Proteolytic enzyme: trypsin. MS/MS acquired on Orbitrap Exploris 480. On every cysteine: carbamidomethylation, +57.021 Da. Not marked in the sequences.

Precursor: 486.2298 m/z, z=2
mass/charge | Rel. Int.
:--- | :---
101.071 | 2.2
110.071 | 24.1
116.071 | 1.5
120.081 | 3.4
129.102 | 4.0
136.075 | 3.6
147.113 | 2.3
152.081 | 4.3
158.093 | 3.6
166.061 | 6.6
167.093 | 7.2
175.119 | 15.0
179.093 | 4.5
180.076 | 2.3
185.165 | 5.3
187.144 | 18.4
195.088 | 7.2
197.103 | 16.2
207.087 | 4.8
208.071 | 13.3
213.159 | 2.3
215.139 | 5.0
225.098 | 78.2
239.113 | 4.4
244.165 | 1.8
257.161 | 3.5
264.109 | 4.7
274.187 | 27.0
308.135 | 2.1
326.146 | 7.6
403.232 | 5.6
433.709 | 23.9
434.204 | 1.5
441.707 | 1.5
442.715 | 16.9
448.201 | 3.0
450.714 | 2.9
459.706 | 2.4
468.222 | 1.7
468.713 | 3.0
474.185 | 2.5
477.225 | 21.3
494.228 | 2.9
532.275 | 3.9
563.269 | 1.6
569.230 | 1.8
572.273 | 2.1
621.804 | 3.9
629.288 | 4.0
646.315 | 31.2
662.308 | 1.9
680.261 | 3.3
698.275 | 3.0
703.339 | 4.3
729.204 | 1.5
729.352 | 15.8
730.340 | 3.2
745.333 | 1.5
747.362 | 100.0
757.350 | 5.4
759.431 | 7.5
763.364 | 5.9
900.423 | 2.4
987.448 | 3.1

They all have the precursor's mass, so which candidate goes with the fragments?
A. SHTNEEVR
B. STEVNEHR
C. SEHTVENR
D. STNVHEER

It's A: SHTNEEVR.

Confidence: high, 99%
Peak annotations:
imm(H): 110.071
y1-NH3: 158.093
y1: 175.119
a2: 197.103
b2-H2O: 207.087
b2: 225.098
int(HT): 239.113
y2-NH3: 257.161
y2: 274.187
b3-H2O: 308.135
b3: 326.146
y3: 403.232
y7-H2O^2+: 433.709
y7-NH3^2+: 434.204
y7^2+: 442.715
int(TNEE): 474.185
precursor-H2O^2+: 477.225
y4: 532.275
b5: 569.230
y5-NH3: 629.288
y5: 646.315
b6-H2O: 680.261
b6: 698.275
y6-H2O: 729.352
y6-NH3: 730.340
y6: 747.362